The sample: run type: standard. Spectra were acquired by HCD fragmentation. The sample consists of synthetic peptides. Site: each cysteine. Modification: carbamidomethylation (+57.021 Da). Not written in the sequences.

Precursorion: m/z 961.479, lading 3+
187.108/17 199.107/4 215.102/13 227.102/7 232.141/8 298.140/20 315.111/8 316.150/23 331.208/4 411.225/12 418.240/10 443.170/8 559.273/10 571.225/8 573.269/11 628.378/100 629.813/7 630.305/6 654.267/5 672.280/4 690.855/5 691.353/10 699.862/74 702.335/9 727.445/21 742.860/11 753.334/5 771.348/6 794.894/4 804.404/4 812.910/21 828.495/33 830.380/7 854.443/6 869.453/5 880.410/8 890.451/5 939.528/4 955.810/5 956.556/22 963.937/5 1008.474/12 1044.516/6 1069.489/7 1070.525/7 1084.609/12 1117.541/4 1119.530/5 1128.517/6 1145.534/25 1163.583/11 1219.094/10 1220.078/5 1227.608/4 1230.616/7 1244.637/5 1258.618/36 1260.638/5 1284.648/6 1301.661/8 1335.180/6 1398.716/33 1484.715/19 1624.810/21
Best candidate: DVTLQGEHQHLPEPGCQQTVPLSVGR 99%
PTMs: only the fixed ones
Formula: C122H196N38O41S
Theoretical neutral mass: 2881.4141 Da
Matched intensity: 87%
Residues whose order the peaks leave open: D1-V2, G6-H8, P12-E13, P21-L22, G25-R26
Labelled peaks:
232.141 y2+ +GR
331.208 y3+ +V
418.240 y4+ +S
628.378 y6+ +PL
727.445 y7+ +V
828.495 y8+ +T
956.556 y9+ +Q
1084.609 y10+ +Q
1244.637 y11+ +C
1301.661 y12+ +G
1398.716 y13+ +P
699.862 y13++
1624.810 y15+ +PE
812.910 y15++
869.453 y16++ +L
1163.583 y21++
1227.608 y22++ +Q
215.102 b2+ +DV
316.150 b3+ +T
880.410 b8+
1008.474 b9+ +Q
1145.534 b10+ +H
573.269 b10++
1258.618 b11+ +L
629.813 b11++
1484.715 b13+ +PE
742.860 b13++
963.937 b17++
939.528 y9-NH3+
1284.648 y12-NH3+
690.855 y13-H2O++
691.353 y13-NH3++
804.404 y15-NH3++
1219.094 y22-NH3++
298.140 b3-H2O+
411.225 b4-H2O+
1128.517 b10-NH3+
1069.489 b19-H2O++
187.108 a2+
1117.541 a10+
1230.616 a11+
955.810 precursor-NH3+++
199.107 internal-PE-CO
227.102 internal-PE
315.111 internal-PGC
443.170 internal-PGCQ
672.280 internal-PGCQQT